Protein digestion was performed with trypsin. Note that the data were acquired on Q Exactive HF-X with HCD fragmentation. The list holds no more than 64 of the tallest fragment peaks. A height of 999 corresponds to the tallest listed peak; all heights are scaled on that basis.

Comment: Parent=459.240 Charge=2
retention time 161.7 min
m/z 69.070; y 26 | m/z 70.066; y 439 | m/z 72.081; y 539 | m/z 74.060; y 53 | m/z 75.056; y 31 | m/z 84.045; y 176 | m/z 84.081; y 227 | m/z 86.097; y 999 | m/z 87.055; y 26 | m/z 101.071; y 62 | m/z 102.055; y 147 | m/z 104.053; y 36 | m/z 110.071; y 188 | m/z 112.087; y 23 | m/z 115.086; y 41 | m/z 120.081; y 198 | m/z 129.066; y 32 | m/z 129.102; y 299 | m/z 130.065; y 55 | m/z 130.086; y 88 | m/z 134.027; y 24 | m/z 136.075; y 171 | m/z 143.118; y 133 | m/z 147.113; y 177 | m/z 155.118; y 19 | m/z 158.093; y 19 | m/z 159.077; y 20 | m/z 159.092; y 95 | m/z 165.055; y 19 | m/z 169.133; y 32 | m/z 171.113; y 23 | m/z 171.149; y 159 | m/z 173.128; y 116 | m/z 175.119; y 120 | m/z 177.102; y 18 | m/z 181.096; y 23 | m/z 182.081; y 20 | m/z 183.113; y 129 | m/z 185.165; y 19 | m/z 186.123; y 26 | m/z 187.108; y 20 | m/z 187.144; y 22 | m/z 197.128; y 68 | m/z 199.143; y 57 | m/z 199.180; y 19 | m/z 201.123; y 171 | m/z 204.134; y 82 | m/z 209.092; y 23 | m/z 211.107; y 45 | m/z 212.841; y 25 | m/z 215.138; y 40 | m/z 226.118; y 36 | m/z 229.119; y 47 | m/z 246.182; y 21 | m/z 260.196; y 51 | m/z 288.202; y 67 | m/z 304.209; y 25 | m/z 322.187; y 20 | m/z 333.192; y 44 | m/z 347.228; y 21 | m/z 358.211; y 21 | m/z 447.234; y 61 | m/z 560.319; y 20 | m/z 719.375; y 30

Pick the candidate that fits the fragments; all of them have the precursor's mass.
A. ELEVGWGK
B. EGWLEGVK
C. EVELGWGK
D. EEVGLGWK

C, which is EVELGWGK.

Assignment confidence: almost certain, 98%
Ion assignments: Imm-L/I = 86.097 | Imm-V = 72.081 | y1-H2O = 129.102 | Imm-K-NH3 = 84.081 | y1 = 147.113 | Imm-E-H2O = 84.045 | a2 = 201.123 | a1 = 102.055 | internal-LG-CO = 143.118 | Imm-W = 159.092 | y1-NH3 = 130.086 | y2 = 204.134 | y4 = 447.234 | b2 = 229.119 | b2-H2O = 211.107 | y2-H2O = 186.123 | internal-LG = 171.113 | y5 = 560.319 | y2-NH3 = 187.108